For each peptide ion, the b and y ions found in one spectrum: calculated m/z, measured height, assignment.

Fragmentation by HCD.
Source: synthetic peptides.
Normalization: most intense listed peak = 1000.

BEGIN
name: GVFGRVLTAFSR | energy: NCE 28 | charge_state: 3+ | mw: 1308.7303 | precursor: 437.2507
Ion m/z|int|Annotation
157.097|58|b2
175.119|12|y1
205.113|2|y3++
259.148|2|b5++
262.151|16|y2
291.156|4|y5++
304.166|2|b3
409.219|52|y3
475.283|3|y8++
480.257|51|y4
503.793|151|y9++
517.288|6|b5
568.317|65|b11++
577.327|1000|y10++
581.304|73|y5
616.357|15|b6
694.388|12|y6
729.441|13|b7
793.457|12|y7
830.488|2|b8
901.525|2|b9
END

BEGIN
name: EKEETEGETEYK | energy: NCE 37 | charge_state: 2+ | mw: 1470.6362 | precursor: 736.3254
Ion m/z|int|Annotation
147.113|487|y1
258.145|277|b2
310.176|1000|y2
387.187|354|b3
439.219|199|y3
516.230|96|b4
540.266|480|y4
669.309|71|y5
671.804|67|y11++
726.330|575|y6
746.320|35|b6
803.342|51|b7
855.373|382|y7
932.384|36|b8
956.421|452|y8
1033.432|62|b9
1085.463|423|y9
1214.506|552|y10
END

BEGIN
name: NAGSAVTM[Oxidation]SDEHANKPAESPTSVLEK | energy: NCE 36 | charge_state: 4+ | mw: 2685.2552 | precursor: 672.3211
Ion m/z|int|Annotation
147.113|273|y1
186.087|1000|b2
243.109|182|b3
276.155|169|y2
387.224|69|y7++
389.239|323|y3
488.308|62|y4
575.340|150|y5
579.306|191|y11++
643.354|47|y12++
676.388|69|y6
695.997|41|y19+++
729.679|163|y20+++
765.336|40|b15++
773.440|507|y7
804.423|181|y15++
860.472|445|y8
868.944|118|y16++
969.974|220|y18++
989.515|177|y9
1043.491|68|y19++
1060.552|181|y10
1094.015|249|y20++
1157.605|888|y11
1399.743|60|y13
END

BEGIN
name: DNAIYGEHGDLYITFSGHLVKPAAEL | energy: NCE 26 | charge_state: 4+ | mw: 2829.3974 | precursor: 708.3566
Ion m/z|int|Annotation
132.102|13|y1
230.077|306|b2
261.145|6|y2
301.114|278|b3
414.198|46|b4
489.293|14|y9++
500.271|47|y5
561.319|12|y11++
628.366|19|y6
634.854|24|y12++
685.377|83|y13++
690.034|39|y19+++
727.435|40|y7
733.048|23|y20+++
741.919|70|y14++
752.055|217|y21+++
806.409|1000|y22+++
823.451|23|y15++
840.519|18|y8
844.104|366|y23+++
867.783|285|y24+++
937.507|15|y17++
966.017|37|y18++
977.578|14|y9
1034.547|12|y19++
1185.517|11|b11
1209.110|11|y22++
END

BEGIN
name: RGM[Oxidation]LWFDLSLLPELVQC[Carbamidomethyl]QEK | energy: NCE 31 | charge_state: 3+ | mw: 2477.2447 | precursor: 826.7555
Ion m/z|int|Annotation
147.113|40|y1
330.668|35|b5++
404.214|43|y3
461.716|38|b7++
474.249|37|b4
518.258|25|b8++
561.774|97|b9++
564.245|128|y4
565.779|460|y9++
622.321|55|y10++
660.329|98|b5
674.858|20|b11++
692.303|161|y5
791.372|150|y6
807.397|73|b6
904.456|166|y7
922.424|172|b7
1033.498|83|y8
1035.508|60|b8
1122.540|205|b9
1130.551|1000|y9
1235.624|293|b10
1243.635|62|y10
1348.708|221|b11
END

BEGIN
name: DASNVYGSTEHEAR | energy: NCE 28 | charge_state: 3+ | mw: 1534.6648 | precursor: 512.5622
Ion m/z|int|Annotation
175.119|42|y1
187.071|333|b2
246.156|51|y2
274.103|69|b3
371.678|36|y6++
388.146|64|b4
415.194|85|y7++
443.704|335|y8++
487.215|64|b5
525.236|1000|y9++
574.770|313|y10++
631.792|180|y11++
641.300|56|y5
675.308|414|y12++
681.284|27|b13++
707.299|56|b7
710.826|26|y13++
742.348|78|y6
829.380|41|y7
886.401|187|y8
1049.465|120|y9
1148.533|20|y10
END

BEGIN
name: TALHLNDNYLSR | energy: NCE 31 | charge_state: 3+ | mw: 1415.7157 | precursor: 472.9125
Ion m/z|int|Annotation
173.092|230|b2
175.119|182|y1
262.151|712|y2
269.653|58|y4++
286.176|35|b3
375.235|1000|y3
383.198|37|b7++
423.235|152|b4
440.220|51|b8++
536.319|91|b5
538.298|423|y4
566.281|229|y9++
622.823|167|y10++
652.341|150|y5
658.341|91|y11++
765.389|173|b7
767.368|72|y6
879.432|278|b8
881.411|100|y7
994.495|125|y8
1042.495|33|b9
END

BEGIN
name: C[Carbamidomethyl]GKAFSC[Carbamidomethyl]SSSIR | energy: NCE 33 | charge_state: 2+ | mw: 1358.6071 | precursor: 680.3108
Ion m/z|int|Annotation
175.119|167|y1
218.059|151|b2
288.203|17|y2
346.154|225|b3
375.235|30|y3
417.191|353|b4
462.267|37|y4
549.299|107|y5
564.260|109|b5
571.785|240|y10++
600.296|96|y11++
651.292|37|b6
709.330|180|y6
796.362|583|y7
943.430|811|y8
1014.467|1000|y9
1142.562|68|y10
1199.584|23|y11
END

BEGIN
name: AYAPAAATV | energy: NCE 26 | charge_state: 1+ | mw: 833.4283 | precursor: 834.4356
Ion m/z|int|Annotation
219.134|13|y2
235.108|37|b2
290.171|4|y3
306.145|75|b3
361.208|16|y4
403.198|78|b4
432.245|6|y5
474.235|190|b5
529.298|1000|y6
545.272|458|b6
600.335|205|y7
616.309|369|b7
717.357|134|b8
763.398|2|y8
END

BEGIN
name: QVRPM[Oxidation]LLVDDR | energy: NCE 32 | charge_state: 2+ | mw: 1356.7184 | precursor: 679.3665
Ion m/z|int|Annotation
175.119|398|y1
228.134|36|b2
290.146|1000|y2
371.207|9|b6++
384.235|81|b3
405.173|22|y3
487.752|20|y8++
504.241|22|y4
615.337|23|y10++
617.325|35|y5
730.409|22|y6
741.408|15|b6
854.492|18|b7
953.560|21|b8
974.498|46|y8
1068.587|272|b9
1183.614|61|b10
END

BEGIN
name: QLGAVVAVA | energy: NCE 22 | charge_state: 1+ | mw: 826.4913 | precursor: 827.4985
Ion m/z|int|Annotation
370.208|86|b4
458.297|37|y5
469.277|395|b5
568.345|504|b6
586.356|34|y7
639.382|792|b7
738.451|1000|b8
END